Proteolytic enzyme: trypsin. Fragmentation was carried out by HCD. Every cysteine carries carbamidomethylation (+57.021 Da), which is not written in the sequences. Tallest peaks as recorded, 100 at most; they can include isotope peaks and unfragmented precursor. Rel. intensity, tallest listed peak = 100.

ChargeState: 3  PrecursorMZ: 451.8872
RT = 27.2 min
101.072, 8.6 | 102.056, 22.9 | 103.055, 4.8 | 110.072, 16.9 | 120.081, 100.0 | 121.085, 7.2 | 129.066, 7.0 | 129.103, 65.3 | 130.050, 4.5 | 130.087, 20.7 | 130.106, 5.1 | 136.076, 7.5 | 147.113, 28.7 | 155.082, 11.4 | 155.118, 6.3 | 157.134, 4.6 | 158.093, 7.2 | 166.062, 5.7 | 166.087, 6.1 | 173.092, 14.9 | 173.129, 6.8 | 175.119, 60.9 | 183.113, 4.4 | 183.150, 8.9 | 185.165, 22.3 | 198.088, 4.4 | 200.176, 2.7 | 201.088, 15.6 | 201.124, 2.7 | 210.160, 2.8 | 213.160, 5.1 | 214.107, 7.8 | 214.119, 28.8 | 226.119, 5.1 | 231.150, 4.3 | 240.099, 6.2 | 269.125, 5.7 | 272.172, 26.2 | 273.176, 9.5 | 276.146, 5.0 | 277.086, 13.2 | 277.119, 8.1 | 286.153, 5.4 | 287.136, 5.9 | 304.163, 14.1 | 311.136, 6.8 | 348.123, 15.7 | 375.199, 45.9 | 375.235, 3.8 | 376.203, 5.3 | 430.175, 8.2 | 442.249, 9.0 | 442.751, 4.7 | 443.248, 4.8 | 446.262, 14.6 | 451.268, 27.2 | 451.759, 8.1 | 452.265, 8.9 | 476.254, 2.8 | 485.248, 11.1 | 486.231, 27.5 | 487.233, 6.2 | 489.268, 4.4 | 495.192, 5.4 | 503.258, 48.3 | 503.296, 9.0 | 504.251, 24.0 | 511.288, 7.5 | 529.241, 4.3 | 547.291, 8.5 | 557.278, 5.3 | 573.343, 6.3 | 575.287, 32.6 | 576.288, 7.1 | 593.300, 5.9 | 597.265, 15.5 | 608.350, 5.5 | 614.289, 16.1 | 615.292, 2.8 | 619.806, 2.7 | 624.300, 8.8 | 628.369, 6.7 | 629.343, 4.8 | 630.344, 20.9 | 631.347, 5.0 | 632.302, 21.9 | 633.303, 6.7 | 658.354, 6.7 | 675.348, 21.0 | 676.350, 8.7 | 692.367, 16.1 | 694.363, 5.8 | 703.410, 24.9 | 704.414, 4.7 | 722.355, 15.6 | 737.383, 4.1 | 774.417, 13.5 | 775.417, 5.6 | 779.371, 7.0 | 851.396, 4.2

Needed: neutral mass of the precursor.
The neutral mass is 1352.640 Da, from (m/z − 1.00728) × 3.

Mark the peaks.
y1+ (175.12), y2+ (304.16), y3+ (375.20), y4+ (503.26), y5+ (632.30), y6+ (779.37), b4+ (504.25), b5+ (575.29), b6+ (722.36), b7+ (851.40), y1-NH3+ (158.09), y2-H2O+ (286.15), y2-NH3+ (287.14), y4-H2O+ (485.25), y5-H2O+ (614.29), b2-H2O+ (210.16), b5-CH4SO+ (511.29), b5-H2O+ (557.28), b6-CH4SO+ (658.35), a2+ (200.18), a4+ (476.25), a5+ (547.29), a6+ (694.36), int. M(ox)EA (348.12), int. M(ox)EAF (495.19), immonium Q (101.07), immonium E (102.06), immonium F (120.08), immonium F isotope (121.09), y3+ isotope (376.20), b5+ isotope (576.29), y5-H2O+ isotope (615.29), y5+ isotope (633.30)

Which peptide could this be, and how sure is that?
  KVM(ox)EAFEQAER [high, 99%]

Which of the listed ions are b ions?
b4, b5, b6 and b7.

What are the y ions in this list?
y1, y2, y3, y4, y5 and y6.

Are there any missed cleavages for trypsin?
1 missed: after K1.

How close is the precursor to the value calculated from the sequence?
theoretical_mz=451.8871; error=+0.2 ppm.